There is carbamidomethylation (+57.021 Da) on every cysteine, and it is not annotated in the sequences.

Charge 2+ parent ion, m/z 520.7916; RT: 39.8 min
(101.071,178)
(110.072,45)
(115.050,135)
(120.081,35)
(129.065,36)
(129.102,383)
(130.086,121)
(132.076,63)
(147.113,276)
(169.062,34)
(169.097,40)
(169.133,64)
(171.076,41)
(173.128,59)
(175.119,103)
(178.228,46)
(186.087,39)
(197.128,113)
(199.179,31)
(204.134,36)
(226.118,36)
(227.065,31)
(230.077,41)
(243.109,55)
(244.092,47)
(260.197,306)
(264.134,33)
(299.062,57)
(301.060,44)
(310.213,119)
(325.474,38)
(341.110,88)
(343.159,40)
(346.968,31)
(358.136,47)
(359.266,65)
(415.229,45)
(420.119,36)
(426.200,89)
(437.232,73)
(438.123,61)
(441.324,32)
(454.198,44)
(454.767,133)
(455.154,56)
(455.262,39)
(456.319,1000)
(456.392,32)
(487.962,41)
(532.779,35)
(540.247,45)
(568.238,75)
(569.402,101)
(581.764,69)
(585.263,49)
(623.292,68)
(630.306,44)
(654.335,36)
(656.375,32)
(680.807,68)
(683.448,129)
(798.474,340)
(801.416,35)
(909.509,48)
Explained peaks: 456.319 -> y4+ | 129.102 -> y1-H2O+ | 798.474 -> y7+ | 260.197 -> y2+ | 147.113 -> y1+ | 101.071 -> Imm-Q | 115.050 -> b2+ | 454.767 -> y8-H2O++ | 683.448 -> y6+ | 130.086 -> y1-NH3+ | 310.213 -> internal IPV | 197.128 -> internal PV | 569.402 -> y5+ | 341.110 -> b4-NH3+ | 568.238 -> b6-NH3+ | 359.266 -> y3+ | 169.133 -> internal PV-CO | 455.154 -> b5-NH3+ | 243.109 -> b3+ | 585.263 -> b6+ | 909.509 -> y8-NH3+ | 358.136 -> b4+ | 244.092 -> internal QD | 230.077 -> internal DN | 343.159 -> internal DNI | 186.087 -> internal GQ
Interpretation: GGQDNIPVLK
Assignment confidence: near certain, 99%
Modified residues: none | Formula: C45H77N13O15 | Calculated monoisotopic mass: 1039.5662 Da | Error: +2.3 ppm | Intensity explained: 70% | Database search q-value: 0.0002 | Taxon: Mus musculus | Measured neutral mass: 1039.569 Da | Stretches of unproven order: none

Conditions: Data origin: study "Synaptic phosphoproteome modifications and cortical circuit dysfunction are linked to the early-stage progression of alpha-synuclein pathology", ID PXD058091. The sample was taken from Mus musculus. Experimental condition: strain: C57; material: sensorimotor cortex homogenate; treatment: monomeric alpha-synuclein (control); time: 3 months post-injection; extract: phosphopeptide enrichment (PolyMAC). Proteins were cut into peptides with trypsin. Fragmentation: HCD; instrument: Orbitrap Fusion Lumos.